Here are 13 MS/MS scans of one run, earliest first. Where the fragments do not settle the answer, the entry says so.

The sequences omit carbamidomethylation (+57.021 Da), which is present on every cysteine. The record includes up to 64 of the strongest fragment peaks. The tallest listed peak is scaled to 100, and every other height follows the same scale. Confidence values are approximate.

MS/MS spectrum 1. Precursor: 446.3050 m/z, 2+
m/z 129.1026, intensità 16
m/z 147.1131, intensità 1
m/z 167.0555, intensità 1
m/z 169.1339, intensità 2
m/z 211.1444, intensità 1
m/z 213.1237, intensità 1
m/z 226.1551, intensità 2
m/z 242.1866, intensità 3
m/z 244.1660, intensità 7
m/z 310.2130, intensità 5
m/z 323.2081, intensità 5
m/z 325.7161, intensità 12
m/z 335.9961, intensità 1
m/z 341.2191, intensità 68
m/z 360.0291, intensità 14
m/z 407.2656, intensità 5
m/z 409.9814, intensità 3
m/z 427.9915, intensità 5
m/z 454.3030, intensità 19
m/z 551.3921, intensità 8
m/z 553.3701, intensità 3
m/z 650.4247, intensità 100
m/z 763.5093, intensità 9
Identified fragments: 650.42 y6, 341.22 y3, 454.30 y4, 129.10 y1-H2O, 325.72 y6++, 763.51 y7, 551.39 b5, 244.17 y2, 310.21 int. LPV, 407.27 int. PVLP, 323.21 y3-H2O, 553.37 y5, 242.19 b2, 226.16 y2-H2O, 147.11 y1, 211.14 b4-NH3++
Rank 1: KLPVLPPK
Conf.: 0.99
Specificity: one end was not made by the enzyme

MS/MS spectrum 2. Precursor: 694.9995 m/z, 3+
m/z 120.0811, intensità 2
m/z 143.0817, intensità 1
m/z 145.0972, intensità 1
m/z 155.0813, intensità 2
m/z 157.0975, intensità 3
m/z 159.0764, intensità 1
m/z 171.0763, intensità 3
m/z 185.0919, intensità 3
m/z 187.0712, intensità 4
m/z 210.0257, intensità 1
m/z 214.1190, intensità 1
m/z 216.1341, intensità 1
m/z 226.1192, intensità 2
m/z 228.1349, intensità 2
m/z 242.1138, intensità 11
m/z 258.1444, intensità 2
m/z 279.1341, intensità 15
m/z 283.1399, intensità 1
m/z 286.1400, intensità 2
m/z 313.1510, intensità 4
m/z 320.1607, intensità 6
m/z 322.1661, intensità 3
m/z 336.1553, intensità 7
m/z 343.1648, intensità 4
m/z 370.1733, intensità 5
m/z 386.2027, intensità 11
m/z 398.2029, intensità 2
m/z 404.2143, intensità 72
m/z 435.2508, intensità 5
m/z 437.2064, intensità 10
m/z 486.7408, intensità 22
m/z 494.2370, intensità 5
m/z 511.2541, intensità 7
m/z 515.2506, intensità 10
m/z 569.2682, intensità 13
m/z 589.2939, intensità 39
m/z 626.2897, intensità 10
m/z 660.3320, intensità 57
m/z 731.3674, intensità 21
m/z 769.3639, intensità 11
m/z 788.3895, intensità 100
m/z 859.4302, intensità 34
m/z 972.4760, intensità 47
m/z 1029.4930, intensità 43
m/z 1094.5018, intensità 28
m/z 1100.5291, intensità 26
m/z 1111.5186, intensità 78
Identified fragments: nothing assigned
Rank 1: unidentified

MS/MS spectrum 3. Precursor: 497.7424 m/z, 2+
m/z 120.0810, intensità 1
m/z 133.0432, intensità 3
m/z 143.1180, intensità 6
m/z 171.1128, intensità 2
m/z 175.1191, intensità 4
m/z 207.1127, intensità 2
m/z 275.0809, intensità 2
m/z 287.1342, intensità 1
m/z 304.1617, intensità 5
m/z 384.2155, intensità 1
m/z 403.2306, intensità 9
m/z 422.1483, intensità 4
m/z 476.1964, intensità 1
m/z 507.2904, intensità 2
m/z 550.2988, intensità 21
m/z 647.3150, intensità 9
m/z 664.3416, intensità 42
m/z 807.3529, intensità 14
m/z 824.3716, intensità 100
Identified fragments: 824.37 y6, 664.34 y5, 550.30 y4, 807.35 y6-NH3, 403.23 y3, 647.32 y5-NH3, 143.12 a2, 304.16 y2, 175.12 y1, 422.15 int. CNF, 133.04 imm C(cam), 275.08 int. CN, 171.11 b2, 120.08 imm F, 287.13 y2-NH3
Rank 1: GLCNFVER
Conf.: 0.99
Specificity: one end was not made by the enzyme

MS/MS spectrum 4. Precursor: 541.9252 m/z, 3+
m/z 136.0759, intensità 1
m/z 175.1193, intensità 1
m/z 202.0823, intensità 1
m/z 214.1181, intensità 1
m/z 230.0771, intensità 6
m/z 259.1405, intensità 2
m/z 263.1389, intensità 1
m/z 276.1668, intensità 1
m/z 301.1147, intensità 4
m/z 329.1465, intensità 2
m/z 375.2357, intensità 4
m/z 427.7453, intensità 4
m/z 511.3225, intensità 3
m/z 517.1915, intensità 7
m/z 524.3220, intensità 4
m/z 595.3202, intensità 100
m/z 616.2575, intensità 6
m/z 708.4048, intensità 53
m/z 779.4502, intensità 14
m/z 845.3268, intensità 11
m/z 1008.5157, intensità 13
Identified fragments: 595.32 y5, 708.40 y6, 1008.52 y9, 845.33 b8, 517.19 b5, 616.26 b6, 230.08 b2, 375.24 y3, 301.11 b3, 259.14 y2-NH3, 329.15 int. DVN, 202.08 a2, 276.17 y2, 136.08 imm Y, 175.12 y1, 214.12 int. VN, 263.14 int. YV
Rank 1: NDATDVNDALGYVTR
Conf.: 0.99
Specificity: one end was not made by the enzyme

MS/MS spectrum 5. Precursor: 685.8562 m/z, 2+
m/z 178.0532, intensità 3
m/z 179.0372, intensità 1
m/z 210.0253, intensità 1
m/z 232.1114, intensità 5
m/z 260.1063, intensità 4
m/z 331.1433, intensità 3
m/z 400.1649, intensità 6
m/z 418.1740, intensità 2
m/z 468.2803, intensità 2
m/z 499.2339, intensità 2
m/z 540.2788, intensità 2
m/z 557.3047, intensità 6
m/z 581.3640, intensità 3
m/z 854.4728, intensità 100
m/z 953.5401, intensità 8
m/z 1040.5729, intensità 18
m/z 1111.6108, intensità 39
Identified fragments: 854.47 y8, 1111.61 y11, 1040.57 y10, 953.54 y9, 557.30 y5, 400.16 b4-H2O, 232.11 a2, 260.11 b2, 331.14 b3, 540.28 y5-NH3, 418.17 b4, 499.23 b5-H2O
Rank 1: CVASVPSIPGLN[Deamidated]R
Conf.: 0.80

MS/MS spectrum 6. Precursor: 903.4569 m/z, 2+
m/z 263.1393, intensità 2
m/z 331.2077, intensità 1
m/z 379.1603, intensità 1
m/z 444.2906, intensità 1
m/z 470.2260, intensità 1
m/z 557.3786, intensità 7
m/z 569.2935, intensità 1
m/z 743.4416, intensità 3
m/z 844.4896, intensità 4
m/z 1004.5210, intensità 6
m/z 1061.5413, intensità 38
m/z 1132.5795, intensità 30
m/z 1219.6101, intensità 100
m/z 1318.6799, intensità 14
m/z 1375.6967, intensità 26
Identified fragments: 1219.61 y12, 1061.54 y10, 1132.58 y11, 1375.70 y14, 1318.68 y13, 557.38 y5, 1004.52 y9, 844.49 y8, 743.44 y7, 569.29 b6-H2O, 331.21 y3, 444.29 y4, 470.23 b5-H2O
Rank 1: LN[Deamidated]TTGVSAGCTADLLVGR
Conf.: 0.90

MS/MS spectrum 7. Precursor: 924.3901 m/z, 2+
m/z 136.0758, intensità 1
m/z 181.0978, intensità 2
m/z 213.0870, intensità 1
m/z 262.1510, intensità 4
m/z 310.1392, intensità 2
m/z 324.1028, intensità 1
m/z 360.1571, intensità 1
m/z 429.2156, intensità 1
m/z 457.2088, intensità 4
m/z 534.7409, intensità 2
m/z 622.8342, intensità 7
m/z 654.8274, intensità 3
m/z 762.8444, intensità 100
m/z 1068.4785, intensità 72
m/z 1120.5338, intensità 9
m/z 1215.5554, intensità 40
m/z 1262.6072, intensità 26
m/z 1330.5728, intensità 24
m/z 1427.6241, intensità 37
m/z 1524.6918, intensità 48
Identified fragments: 762.84 y13++, 1068.48 y9, 1524.69 y13, 1215.56 y10, 1427.62 y12, 1330.57 y11, 457.21 int. PPDF, 262.15 y2, 310.14 int. PPD, 534.74 y9++, 360.16 y3-NH3, 136.08 imm Y, 213.09 int. PD, 324.10 b2
Rank 1: YCPPDFPSALYCDSR
Conf.: 0.90
Specificity: one end was not made by the enzyme

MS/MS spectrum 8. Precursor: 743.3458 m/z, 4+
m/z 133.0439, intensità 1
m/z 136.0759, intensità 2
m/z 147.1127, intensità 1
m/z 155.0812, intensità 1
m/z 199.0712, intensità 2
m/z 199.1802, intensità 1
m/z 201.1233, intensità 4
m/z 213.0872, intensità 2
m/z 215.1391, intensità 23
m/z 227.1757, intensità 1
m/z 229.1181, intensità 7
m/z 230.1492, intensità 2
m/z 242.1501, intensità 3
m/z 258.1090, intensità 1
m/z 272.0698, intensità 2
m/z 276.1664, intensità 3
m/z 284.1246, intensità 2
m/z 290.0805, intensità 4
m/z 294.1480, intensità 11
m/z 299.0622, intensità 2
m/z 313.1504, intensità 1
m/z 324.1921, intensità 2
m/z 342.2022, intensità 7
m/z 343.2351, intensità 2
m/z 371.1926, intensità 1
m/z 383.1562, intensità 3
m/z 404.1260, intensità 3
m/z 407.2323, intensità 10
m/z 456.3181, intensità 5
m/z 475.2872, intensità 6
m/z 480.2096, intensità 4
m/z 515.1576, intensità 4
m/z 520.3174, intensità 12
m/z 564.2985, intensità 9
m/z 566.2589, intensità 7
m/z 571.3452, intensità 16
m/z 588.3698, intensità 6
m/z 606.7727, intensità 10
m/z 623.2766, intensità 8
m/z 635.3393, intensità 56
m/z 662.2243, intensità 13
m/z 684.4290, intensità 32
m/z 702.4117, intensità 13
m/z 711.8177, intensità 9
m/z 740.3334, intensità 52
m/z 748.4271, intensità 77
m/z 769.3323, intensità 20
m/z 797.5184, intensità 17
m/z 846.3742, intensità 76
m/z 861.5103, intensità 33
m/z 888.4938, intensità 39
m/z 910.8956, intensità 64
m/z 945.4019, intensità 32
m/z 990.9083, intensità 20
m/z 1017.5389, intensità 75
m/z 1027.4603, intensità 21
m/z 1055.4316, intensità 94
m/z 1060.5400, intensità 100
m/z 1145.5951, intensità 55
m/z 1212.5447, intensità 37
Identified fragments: 1055.43 b21++, 748.43 y6, 846.37 b18++, 910.90 b19++, 635.34 y5, 740.33 b16++, 1212.54 b13, 861.51 y7, 684.43 y6-CH4SO, 1027.46 b11, 990.91 b20++, 797.52 y7-CH4SO, 571.35 y5-CH4SO, 520.32 y4, 294.15 y2, 606.77 b13++, 407.23 y3, 711.82 b15++, 623.28 b7, 229.12 int. LD, 342.20 int. ILD, 566.26 b6, 456.32 y4-CH4SO, 290.08 int. EC, 201.12 int. LD-CO, 480.21 int. PP[Oxidation]GPD, 383.16 int. P[Oxidation]GPD, 343.24 y3-CH4SO, 272.07 int. EC-H2O, 284.12 b3, 230.15 y2-CH4SO, 213.09 int. PD, 147.11 y1, 133.04 imm C(cam), 199.18 int. IL-CO, 155.08 b2, 227.18 int. IL
Rank 1: GPEGPQGPP[Oxidation]GHQGPP[Oxidation]GPDECEILDIIM[Oxidation]K
Conf.: 0.65

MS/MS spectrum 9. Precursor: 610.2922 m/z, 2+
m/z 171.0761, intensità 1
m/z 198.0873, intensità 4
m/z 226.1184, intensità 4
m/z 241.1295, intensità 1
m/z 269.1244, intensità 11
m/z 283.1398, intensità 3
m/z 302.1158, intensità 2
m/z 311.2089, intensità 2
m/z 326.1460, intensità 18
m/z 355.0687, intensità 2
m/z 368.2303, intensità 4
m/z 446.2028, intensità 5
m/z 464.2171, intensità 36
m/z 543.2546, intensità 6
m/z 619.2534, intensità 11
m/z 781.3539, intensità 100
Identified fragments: nothing assigned
Rank 1: no confident match

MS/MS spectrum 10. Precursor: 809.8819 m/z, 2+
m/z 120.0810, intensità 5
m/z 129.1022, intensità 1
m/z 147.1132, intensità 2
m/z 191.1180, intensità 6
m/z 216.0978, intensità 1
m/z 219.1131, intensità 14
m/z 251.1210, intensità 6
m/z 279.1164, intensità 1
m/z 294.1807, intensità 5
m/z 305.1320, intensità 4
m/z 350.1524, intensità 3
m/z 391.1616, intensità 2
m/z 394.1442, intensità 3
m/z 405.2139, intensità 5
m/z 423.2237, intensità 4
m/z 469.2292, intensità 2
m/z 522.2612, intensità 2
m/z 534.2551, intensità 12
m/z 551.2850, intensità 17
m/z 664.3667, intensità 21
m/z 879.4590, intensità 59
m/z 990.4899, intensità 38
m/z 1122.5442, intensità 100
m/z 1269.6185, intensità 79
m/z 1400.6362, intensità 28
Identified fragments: 1122.54 y9, 1269.62 y10, 879.46 y7, 990.49 y8-NH3, 664.37 y5, 551.29 y4, 219.11 b2, 534.26 y4-NH3, 191.12 a2, 251.12 int. MF-CO, 120.08 imm F, 405.21 y3-H2O, 294.18 y2, 423.22 y3, 350.15 b3, 394.14 int. MFD, 391.16 int. FDQ, 147.11 y1, 279.12 int. MF, 216.10 int. QS, 129.10 y1-H2O
Rank 1: FAMFDQSQIQEFK
Conf.: 0.99
Specificity: one end was not made by the enzyme

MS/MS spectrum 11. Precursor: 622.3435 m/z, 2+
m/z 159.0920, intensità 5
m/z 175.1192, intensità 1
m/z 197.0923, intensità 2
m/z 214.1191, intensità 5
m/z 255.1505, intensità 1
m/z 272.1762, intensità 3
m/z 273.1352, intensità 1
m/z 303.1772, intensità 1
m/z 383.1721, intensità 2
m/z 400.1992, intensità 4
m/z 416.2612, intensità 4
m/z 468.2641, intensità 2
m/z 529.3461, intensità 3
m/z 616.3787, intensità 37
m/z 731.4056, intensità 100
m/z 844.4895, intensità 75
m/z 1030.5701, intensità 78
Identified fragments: 731.41 y6, 1030.57 y8, 844.49 y7, 616.38 y5, 159.09 imm W, 214.12 b2, 400.20 b3, 416.26 y3, 529.35 y4, 383.17 b3-NH3, 197.09 b2-NH3, 175.12 y1, 303.18 y2
Rank 1: VNWIDSIIQR
Conf.: 0.99
Specificity: one end was not made by the enzyme

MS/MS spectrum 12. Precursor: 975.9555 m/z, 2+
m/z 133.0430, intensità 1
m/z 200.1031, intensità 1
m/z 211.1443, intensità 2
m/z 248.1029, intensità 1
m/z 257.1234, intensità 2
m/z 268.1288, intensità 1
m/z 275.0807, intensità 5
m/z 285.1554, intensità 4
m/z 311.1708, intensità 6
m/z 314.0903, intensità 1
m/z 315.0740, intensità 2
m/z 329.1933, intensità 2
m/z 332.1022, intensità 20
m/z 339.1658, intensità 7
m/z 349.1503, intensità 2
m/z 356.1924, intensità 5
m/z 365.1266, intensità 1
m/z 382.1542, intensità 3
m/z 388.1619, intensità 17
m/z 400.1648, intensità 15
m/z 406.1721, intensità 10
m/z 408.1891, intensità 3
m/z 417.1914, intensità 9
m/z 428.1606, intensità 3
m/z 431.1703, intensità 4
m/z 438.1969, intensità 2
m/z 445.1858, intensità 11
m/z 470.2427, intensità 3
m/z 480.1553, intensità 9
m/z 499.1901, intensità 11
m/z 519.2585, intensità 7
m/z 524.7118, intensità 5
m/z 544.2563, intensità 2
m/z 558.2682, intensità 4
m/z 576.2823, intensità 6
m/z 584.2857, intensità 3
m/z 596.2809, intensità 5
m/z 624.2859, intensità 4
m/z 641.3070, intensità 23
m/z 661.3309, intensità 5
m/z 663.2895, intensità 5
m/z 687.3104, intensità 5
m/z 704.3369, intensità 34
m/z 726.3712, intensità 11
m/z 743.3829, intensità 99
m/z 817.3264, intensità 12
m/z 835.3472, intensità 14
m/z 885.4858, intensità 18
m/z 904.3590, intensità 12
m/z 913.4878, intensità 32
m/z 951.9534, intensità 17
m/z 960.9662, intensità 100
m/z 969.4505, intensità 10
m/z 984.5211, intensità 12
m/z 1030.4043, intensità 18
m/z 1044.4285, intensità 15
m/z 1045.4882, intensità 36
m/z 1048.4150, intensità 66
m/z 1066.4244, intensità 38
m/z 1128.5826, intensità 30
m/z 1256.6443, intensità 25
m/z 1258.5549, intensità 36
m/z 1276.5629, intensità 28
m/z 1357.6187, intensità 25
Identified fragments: 1048.42 b11-H2O, 1066.42 b11, 1258.55 b13-H2O, 1276.56 b13, 1357.62 b14-H2O, 641.31 int. PLVCNG, 332.10 int. CNG, 885.49 y8, 388.16 int. AGVC, 835.35 b8, 817.33 b8-H2O, 904.36 b9-H2O, 445.19 int. CNGL, 480.16 int. CFGD, 339.17 b4-NH3, 576.28 y5, 663.29 b6, 356.19 b4, 431.17 int. VCNG, 285.16 int. NGL, 470.24 int. PLVC, 584.29 int. PLVCN, 257.12 b3, 133.04 imm C(cam), 200.10 b2, 365.13 int. CFG
Rank 1: QAGVCFGDSGSPLVCNGLI
Conf.: 0.90
Specificity: one end was not made by the enzyme

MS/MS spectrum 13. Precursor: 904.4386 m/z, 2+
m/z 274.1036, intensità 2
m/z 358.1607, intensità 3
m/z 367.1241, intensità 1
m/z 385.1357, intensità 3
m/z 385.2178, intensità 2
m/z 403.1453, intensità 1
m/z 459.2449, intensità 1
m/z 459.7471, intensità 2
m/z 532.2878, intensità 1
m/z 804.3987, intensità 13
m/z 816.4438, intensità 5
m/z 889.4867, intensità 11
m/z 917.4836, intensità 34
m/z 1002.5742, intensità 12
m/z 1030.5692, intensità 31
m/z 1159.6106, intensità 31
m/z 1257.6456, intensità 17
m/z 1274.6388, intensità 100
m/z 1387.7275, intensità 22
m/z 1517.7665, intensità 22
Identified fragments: 1274.64 b11, 917.48 b8, 1159.61 b10, 1030.57 b9, 1387.73 b12, 804.40 b7, 1002.57 a9, 889.49 a8, 358.16 int. IED, 385.22 b3, 274.10 y3-H2O, 403.15 y4-H2O, 532.29 b4, 459.24 b8++
Rank 1: RLDFTGNLIEDIEDGT
Conf.: 0.99
Specificity: one end was not made by the enzyme

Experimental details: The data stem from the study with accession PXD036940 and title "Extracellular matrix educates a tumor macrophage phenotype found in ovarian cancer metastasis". Source organism: Homo sapiens. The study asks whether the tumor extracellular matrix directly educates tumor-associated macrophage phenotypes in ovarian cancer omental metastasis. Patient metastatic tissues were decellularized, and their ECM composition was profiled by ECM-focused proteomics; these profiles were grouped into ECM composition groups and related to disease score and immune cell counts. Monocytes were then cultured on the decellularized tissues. Conditions of this sample: clinical group: ovarian cancer metastasis; extract: ECM enrichment, urea solubilization, trypsin digest. Cleaved with trypsin. These spectra were measured on Q Exactive.